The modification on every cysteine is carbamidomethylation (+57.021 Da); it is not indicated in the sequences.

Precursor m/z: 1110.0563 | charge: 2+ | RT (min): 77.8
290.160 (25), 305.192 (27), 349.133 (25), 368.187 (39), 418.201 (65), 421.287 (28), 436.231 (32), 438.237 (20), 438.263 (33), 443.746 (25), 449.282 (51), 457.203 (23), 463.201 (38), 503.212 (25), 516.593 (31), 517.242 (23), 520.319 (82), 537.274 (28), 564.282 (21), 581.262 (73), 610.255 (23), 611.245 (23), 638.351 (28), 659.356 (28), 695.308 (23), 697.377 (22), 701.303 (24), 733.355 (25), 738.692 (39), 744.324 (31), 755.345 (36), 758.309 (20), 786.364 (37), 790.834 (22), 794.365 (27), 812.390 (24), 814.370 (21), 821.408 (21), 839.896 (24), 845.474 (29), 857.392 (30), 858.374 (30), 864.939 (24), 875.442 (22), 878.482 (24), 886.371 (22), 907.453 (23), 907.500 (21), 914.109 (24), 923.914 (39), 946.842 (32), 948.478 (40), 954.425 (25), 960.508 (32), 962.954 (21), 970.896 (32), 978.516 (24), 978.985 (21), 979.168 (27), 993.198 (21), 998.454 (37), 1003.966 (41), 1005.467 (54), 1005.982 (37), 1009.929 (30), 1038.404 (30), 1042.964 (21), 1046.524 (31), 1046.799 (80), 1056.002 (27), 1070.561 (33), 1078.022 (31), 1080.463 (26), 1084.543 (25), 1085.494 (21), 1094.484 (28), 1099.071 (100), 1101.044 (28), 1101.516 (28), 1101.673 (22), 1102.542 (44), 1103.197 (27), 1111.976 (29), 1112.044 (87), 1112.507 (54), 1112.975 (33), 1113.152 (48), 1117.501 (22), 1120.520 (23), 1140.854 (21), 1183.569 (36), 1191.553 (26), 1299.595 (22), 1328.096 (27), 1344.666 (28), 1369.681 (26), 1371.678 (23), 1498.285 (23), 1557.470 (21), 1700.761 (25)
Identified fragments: {"b5": 520.319, "y4": 581.262, "y3": 418.201, "b4": 449.282, "y16++": 1003.966, "y5": 744.324, "y6": 858.374, "prec-H2O++": 1101.044, "a4": 421.287, "y8": 1084.543, "y15++": 954.425}
Potential peptides:
* IVVHADELEELINYYQDR: 0.80
* something else: 0.20

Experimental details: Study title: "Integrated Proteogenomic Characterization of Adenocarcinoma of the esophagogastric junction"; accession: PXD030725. The material is from Homo sapiens. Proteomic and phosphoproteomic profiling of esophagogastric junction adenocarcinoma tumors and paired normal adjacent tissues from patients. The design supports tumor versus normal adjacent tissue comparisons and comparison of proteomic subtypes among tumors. Sample conditions: material: esophagogastric junction tissue. Cleavage enzyme: trypsin. Instrument | autoflex.